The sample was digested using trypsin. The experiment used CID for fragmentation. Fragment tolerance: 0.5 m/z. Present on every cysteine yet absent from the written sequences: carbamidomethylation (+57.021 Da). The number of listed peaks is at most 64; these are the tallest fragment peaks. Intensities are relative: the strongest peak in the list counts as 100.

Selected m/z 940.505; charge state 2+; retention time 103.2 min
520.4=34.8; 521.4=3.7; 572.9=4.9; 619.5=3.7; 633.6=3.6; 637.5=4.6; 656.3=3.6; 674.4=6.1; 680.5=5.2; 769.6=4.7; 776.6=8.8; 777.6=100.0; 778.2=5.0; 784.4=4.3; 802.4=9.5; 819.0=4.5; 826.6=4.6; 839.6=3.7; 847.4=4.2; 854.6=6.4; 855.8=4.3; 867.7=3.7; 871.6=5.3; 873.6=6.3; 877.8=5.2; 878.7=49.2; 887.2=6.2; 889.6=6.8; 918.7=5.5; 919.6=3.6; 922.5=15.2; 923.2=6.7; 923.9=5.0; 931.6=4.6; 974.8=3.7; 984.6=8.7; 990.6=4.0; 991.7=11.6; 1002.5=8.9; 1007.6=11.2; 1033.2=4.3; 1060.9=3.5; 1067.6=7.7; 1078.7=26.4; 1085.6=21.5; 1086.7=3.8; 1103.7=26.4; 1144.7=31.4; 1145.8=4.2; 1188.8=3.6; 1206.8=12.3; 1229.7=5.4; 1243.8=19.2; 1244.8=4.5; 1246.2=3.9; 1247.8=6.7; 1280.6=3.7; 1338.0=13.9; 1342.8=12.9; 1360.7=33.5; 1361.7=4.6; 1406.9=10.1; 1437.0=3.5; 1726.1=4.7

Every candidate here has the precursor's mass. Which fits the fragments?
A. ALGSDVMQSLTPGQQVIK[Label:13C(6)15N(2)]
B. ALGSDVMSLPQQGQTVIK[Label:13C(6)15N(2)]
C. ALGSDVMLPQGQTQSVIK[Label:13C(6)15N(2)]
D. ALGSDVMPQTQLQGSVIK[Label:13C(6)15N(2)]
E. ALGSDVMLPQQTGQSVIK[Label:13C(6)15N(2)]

Candidate A, ALGSDVMQSLTPGQQVIK[Label:13C(6)15N(2)]. Matched b and y fragment ions: 15 for A, 6 for B, 6 for C, 6 for D and 6 for E.

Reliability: 99%
Labelled peaks: y7 777.6, y8 878.7, b11 1103.7, y10 1078.7, b11-H2O 1085.6, y12 1338.0, y11 1206.8, y9 991.7, b8 802.4, b10 1002.5, y14++ 776.6, b10-H2O 984.6, b9 889.6, b7 674.4, a13 1229.7, b9-H2O 871.6, y6 680.5, b17 1726.1, p-H2O++ 931.6, b8-H2O 784.4, y11-H2O 1188.8, b7-H2O 656.3, y13 1437.0